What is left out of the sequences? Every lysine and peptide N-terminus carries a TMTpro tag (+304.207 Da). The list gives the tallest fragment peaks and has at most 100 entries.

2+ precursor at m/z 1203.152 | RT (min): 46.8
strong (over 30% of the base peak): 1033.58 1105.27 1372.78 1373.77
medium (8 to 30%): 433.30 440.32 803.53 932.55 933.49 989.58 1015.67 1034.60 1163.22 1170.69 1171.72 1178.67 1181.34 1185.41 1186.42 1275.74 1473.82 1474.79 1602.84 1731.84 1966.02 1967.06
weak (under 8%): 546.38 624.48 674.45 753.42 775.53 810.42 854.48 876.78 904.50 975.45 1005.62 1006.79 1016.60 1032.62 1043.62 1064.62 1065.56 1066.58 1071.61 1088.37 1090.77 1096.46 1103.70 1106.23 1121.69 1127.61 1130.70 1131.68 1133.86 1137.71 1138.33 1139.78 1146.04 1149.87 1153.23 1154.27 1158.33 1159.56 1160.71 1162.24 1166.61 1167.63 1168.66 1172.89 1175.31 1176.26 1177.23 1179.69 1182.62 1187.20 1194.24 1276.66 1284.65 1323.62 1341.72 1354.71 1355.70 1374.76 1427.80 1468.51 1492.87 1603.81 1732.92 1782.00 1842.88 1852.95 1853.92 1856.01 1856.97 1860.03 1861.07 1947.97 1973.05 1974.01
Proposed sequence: QLQEETPPGGPLTEALPPAR [0.99]
Molecular formula: C100[13C]7H174N26[15N]2O34 | Calculated mass: 2404.2923 Da | Bonds covered: 15 of 19 | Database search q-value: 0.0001 | From protein: NADH dehydrogenase [ubiquinone] 1 beta subcomplex subunit 9 (NDUFB9, Q9Y6M9) | Observed mass: 2404.289 Da | Residues the ladder does not order: P11-L12, P17-R20
Explained peaks: 1372.78: y14 | 1033.58: b6 | 1373.77: y14 iso1 | 1966.02: b16 | 1473.82: y15 | 932.55: b5 | 440.32: y4 | 1034.60: b6 iso1 | 1275.74: y13 | 1967.06: b16 iso1 | 1474.79: y15 iso1 | 803.53: b4 | 1015.67: b6-H2O | 1178.67: y12 | 1602.84: y16 | 433.30: b1 | 1731.84: y17 | 933.49: b5 iso1 | 1179.69: y12 iso1 | 674.45: b3 | 1973.05: y19 | 1064.62: y10 | 1603.81: y16 iso1 | 1732.92: y17 iso1 | 546.38: b2 | 1354.71: y14-H2O | 1121.69: y11 | 1276.66: y13 iso1 | 1341.72: b10 | 1860.03: y18 | 624.48: y6 | 1103.70: y11-H2O | 1194.24: p-H2O²⁺ | 1974.01: y19 iso1 | 1160.71: y12-H2O | 1005.62: a6 | 1842.88: y18-NH3 | 1852.95: b15 | 753.42: y7 | 775.53: a4 | 904.50: a5 | 1853.92: b15 iso1 | 1782.00: b14 | 1284.65: b9 | 1130.70: b7 | 1861.07: y18 iso1 | 1065.56: y10 iso1 | 1323.62: b10-H2O | 1947.97: b16-H2O | 854.48: y8

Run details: Sample organism: Homo sapiens. Digested with trypsin. Precursors were fragmented using CID; instrument: Orbitrap Fusion Lumos. Fragment m/z values are accurate only to about 0.5.